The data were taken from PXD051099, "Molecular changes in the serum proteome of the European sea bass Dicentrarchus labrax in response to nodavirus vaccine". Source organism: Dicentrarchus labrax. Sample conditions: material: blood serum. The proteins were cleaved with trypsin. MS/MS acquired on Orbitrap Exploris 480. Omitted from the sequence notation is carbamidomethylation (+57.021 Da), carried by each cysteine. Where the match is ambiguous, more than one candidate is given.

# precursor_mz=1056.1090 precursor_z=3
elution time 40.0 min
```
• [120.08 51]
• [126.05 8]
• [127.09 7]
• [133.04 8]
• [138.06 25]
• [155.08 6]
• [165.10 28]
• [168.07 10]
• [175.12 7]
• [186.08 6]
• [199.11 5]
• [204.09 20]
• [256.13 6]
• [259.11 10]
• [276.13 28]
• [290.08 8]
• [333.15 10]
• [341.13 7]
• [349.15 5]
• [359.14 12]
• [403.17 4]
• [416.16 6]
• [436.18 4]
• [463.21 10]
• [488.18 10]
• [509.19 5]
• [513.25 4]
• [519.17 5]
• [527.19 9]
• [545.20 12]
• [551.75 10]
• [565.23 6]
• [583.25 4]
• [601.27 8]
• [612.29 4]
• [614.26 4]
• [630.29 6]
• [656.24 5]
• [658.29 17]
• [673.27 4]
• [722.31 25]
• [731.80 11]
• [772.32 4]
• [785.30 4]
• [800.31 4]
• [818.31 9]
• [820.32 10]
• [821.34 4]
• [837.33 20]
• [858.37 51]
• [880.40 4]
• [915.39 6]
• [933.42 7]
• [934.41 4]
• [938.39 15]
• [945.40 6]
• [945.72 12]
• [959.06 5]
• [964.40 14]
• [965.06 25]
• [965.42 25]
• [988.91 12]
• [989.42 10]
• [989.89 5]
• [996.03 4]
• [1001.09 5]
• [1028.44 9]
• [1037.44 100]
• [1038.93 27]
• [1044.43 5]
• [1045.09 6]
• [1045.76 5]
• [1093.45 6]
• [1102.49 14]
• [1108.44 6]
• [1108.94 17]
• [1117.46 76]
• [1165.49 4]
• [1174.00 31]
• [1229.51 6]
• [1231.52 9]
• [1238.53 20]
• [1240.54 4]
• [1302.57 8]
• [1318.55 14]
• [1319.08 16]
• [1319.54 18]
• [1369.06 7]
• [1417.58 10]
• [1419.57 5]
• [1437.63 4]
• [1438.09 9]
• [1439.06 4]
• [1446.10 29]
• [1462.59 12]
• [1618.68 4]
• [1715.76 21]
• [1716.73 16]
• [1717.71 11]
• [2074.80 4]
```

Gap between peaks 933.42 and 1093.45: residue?
The spacing of 160.03 matches cysteine (C) with carbamidomethylation, whose residue mass is 160.03.

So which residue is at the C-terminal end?
Arginine [R].

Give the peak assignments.
120.08 (F immonium); 127.09 (internal GP-CO); 133.04 (C(cam) immonium); 155.08 (internal GP); 175.12 (y1); 199.11 (internal PT); 256.13 (internal GPT); 259.11 (b2-NH3); 276.13 (b2); 290.08 (internal CE); 333.15 (b3); 341.13 (internal PTC-H2O); 359.14 (internal PTC); 403.17 (internal CEI); 416.16 (internal GPTC); 463.21 (y3); 488.18 (internal PTCE); 513.25 (b5-H2O); 519.17 (internal CPTC); 551.75 (y8^2); 601.27 (internal PTCEI); 673.27 (b6-H2O); 722.31 (y5); 731.80 (y11^2); 772.32 (y12-H2O^2); 820.32 (b7); 837.33 (y6); 858.37 (y14^2); 915.39 (b8-H2O); 933.42 (b8); 938.39 (y15^2); 945.40 (y23^3); 964.40 (y24^3); 965.42 (y7); 988.91 (y16^2); 1028.44 (y17-H2O^2); 1037.44 (y17^2); 1093.45 (b9); 1102.49 (y8); 1108.44 (y18-H2O^2); 1108.94 (y18-NH3^2); 1117.46 (y18^2); 1165.49 (b20^2); 1174.00 (y19^2); 1229.51 (y20-H2O^2); 1231.52 (y9); 1238.53 (y20^2); 1302.57 (y10); 1318.55 (y21^2); 1369.06 (y22^2); 1417.58 (y23^2); 1446.10 (y24^2); 1462.59 (y11); 1618.68 (y13); 1715.76 (y14)

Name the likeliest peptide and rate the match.
#1 FQGPTCEICPTCPGVCAEHKDCVQCR (prob. 0.99)